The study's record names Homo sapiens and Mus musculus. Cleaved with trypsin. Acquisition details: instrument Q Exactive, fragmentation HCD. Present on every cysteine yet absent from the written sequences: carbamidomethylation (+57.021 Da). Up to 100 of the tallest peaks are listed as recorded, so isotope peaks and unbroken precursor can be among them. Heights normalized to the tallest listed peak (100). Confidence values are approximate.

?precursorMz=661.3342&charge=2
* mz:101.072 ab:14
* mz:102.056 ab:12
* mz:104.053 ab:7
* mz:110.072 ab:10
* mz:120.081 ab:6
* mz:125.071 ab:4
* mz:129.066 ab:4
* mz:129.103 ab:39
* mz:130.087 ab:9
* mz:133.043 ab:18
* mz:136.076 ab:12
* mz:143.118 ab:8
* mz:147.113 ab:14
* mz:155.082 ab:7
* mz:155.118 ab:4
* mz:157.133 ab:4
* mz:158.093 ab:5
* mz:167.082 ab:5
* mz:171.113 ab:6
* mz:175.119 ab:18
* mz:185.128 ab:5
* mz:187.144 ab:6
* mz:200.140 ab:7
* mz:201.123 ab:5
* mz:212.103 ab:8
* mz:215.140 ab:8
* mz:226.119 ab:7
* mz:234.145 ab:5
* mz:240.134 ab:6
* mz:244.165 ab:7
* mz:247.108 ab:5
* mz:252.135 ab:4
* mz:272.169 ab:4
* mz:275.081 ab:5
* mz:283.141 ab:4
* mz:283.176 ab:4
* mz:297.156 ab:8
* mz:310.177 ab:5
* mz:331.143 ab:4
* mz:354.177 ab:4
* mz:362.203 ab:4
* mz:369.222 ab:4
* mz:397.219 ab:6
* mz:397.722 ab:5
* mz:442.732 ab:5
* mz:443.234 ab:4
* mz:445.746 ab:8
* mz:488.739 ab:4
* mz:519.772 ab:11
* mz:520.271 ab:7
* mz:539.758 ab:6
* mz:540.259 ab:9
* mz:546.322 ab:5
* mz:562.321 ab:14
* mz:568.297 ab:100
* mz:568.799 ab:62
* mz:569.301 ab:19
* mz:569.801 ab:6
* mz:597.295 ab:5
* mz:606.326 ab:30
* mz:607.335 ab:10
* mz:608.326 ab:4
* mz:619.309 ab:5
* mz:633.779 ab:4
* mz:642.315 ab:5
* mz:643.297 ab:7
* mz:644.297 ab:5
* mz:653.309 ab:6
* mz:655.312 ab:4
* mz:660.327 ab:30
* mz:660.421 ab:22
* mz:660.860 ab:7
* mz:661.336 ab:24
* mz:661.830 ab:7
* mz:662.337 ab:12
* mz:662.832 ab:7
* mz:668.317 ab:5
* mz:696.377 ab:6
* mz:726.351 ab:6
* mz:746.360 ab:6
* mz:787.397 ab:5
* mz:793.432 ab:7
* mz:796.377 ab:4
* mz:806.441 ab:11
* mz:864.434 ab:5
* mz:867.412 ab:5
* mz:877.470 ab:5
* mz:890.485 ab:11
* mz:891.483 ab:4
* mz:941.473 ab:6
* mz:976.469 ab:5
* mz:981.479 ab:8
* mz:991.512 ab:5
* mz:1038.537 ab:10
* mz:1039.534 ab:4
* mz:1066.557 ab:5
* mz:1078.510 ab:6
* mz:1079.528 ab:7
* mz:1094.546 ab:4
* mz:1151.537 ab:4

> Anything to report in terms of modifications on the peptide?
No modification to report.

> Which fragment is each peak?
147.11 [y1+ +K]; 310.18 [y2+ +Y]; 606.33 [y5+ +PAQ]; 806.44 [y7+ +SI]; 877.47 [y8+ +A]; 991.51 [y9+ +N]; 171.11 [b2+ +VA]; 331.14 [b3+ +C]; 129.10 [y1-H2O+]; 130.09 [y1-NH3+]; 867.41 [b9-NH3+]; 143.12 [a2+]; 661.34 [p++]; 101.07 [immonium Q]; 133.04 [immonium C(cam)]; 136.08 [immonium Y]; 607.34 [y5+ isotope]

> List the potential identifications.
VACNASIPAQYK
Confidence: 0.99

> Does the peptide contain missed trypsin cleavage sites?
No missed cleavages.

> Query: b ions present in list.
b2 and b3.

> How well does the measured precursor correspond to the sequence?
The error is +3.2 ppm, given a calculated m/z of 661.3321.